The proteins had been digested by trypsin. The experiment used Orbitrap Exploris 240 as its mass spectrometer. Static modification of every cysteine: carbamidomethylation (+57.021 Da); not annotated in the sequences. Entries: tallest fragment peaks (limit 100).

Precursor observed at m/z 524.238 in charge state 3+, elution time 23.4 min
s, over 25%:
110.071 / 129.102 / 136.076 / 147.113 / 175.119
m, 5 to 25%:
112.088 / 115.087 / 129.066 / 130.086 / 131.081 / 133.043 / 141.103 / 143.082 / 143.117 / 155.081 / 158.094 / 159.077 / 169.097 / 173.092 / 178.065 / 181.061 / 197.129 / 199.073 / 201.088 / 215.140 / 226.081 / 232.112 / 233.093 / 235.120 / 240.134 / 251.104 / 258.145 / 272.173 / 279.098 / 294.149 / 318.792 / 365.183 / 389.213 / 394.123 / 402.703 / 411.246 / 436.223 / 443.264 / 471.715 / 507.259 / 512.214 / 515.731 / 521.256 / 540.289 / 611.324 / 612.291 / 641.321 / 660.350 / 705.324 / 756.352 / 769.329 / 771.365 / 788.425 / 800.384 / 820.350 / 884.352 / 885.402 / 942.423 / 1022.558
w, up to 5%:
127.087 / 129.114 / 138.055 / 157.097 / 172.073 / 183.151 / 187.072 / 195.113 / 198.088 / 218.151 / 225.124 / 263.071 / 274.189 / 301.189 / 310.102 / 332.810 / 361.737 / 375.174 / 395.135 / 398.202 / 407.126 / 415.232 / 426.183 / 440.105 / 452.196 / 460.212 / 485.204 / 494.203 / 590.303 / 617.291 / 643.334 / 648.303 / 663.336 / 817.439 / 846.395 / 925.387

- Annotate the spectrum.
  immonium H = 110.071; immonium R-NH3 = 112.088; immonium R = 129.114; immonium C(cam) = 133.043; y1-NH3 = 158.094; y1 = 175.119; b2-NH3 = 226.081; y2 = 274.189; y3 = 411.246; y8^2 = 471.715; b5-H2O = 512.214; y9^2 = 521.256; y4 = 540.289; y5 = 611.324; y6 = 771.365; y7 = 885.402; y8-NH3 = 925.387; y8 = 942.423

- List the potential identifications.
  * QNESAVGNCAEHVR | secure, 99%
Further peaks fit a co-eluting peptide: YDDM(ox)AAAM(ox)K, 2+, precursor 524.21. Ions: y1 = 147.113; b2 = 279.098; y2 = 294.149; y3 = 365.183; b3 = 394.123; y4 = 436.223; y5 = 507.259; y7 = 769.329; y8 = 884.352